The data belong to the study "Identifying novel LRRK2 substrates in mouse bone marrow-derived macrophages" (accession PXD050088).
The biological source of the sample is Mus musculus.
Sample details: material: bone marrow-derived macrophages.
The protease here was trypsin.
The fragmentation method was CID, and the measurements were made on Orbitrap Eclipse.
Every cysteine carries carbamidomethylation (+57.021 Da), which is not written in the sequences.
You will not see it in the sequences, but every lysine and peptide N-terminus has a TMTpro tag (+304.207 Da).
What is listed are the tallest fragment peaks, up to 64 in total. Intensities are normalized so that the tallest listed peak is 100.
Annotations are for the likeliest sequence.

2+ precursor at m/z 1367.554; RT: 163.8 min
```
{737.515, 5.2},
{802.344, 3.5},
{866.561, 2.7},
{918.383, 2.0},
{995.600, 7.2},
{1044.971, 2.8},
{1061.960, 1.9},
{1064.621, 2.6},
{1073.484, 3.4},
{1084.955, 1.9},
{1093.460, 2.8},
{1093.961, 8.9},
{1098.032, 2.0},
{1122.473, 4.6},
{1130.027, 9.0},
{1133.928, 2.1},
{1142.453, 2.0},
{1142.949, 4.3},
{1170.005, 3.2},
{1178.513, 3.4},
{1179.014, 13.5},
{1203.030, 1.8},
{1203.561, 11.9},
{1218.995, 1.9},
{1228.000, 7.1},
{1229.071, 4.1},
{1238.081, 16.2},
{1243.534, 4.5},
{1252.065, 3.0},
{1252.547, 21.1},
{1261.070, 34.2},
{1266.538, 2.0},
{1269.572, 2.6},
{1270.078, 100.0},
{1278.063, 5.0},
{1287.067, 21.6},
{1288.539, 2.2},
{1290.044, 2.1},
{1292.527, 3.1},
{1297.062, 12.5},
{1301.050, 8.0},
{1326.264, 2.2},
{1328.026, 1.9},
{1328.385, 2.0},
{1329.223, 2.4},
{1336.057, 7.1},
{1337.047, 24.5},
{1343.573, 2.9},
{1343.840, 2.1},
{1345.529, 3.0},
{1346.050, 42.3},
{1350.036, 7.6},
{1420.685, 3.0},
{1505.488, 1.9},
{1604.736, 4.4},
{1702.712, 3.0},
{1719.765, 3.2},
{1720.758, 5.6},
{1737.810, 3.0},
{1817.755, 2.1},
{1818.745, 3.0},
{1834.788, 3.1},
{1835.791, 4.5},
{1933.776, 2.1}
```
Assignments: y7 802.344 | b1 737.515 | b2 866.561 | b3 995.600 | b6 1420.685 | b8 1702.712 | b9 1817.755 | b13^2+ 1142.453 | b16^2+ 1301.050 | b4-H3PO4 1064.621 | b8-H3PO4 1604.736 | b9-H3PO4 1719.765 | b10-H3PO4 1834.788 | b13-H3PO4^2+ 1093.460 | b13-NH3^2+ 1133.928 | b15-H3PO4^2+ 1178.513 | b15-NH3^2+ 1218.995 | b16-H3PO4^2+ 1252.065 | b16-NH3^2+ 1292.527 | b13^2+ isotope 1142.949 | b9-H3PO4 isotope 1720.758 | b9 isotope 1818.745 | b10-H3PO4 isotope 1835.791
Match: KEES(+79.97)EES(+79.97)DDDM(+15.99)GFGLFD
Conf.: 90%
Other candidates: n/a
Modifications: phosphorylation on S4, phosphorylation on S7 and oxidation on M11; Molecular formula: C97[13C]14H168N20[15N]4O49P2S; Calculated mass: 2733.0939 Da; Matched intensity: 17%; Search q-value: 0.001; Observed mass: 2733.093 Da; Residues the ladder does not order: S4-E6, S7-D8, M11-F13, G14-F16